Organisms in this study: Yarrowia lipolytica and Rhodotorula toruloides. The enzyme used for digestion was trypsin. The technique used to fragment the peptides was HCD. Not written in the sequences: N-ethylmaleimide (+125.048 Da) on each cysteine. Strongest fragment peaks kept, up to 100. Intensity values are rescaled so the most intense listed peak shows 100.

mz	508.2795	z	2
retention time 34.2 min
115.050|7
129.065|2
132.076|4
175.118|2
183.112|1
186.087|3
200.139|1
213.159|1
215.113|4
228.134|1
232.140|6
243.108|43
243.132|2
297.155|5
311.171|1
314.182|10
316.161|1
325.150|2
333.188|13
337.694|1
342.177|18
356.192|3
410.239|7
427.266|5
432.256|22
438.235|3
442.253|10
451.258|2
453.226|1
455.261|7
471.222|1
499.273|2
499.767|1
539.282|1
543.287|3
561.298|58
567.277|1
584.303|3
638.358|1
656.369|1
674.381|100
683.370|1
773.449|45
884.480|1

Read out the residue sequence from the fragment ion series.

Neutral mass 1014.544 Da (precursor m/z 508.2795, 2+).

y ions: C-terminus first, starting mass water plus a proton (19.018):
y1 175.118: +156.100 = R
y2 232.140: +57.022 = G
y3 333.188: +101.048 = T
y4 432.256: +99.068 = V
y5 561.298: +129.042 = E
y6 674.381: +113.083 = L/I
y7 773.449: +99.068 = V
Between the last y ion and the whole peptide (MH+): 242.10 = a gap consistent with N + Q

b series read N-terminus first; origin at a proton (1.007):
b 115.050: +114.043 = a gap consistent with N, or G + G
b 243.108: +128.058 = Q
b 342.177: +99.069 = V
b 455.261: +113.084 = L/I
b 584.303: +129.042 = E
b 683.370: +99.067 = V
Remainder from the last b ion to MH+ minus water: 314.17 = a gap consistent with K + W

These singly charged ions give only part of the sequence: <114.043>QVLEVTGR. I and L are not distinguished.

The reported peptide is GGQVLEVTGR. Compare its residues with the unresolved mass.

GG accounts for the 114.043 gap (calc. 114.043).
Its calculated mass is 1014.546 Da, and the precursor gives 1014.544.

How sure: 99%
Assigned peaks:
y6	674.381
y5	561.298
y7	773.449
b3	243.108
y4	432.256
b4	342.177
y3	333.188
a4	314.182
y8-18(2+)	442.253
b5	455.261
b2	115.050
y2	232.140
a5	427.266
a3	215.113
b5-17	438.235
b6	584.303
y5-18	543.287
internal GQ	186.087
precursor-18(2+)	499.273
y8(2+)	451.258
b4-17	325.150
internal LE	243.132
y1	175.118
y8-17	884.480
internal VL	213.159
internal QV-28	200.139
y3-17	316.161
b7	683.370
y6-18	656.369
y6(2+)	337.694
precursor-17(2+)	499.767
b6-17	567.277
internal QV	228.134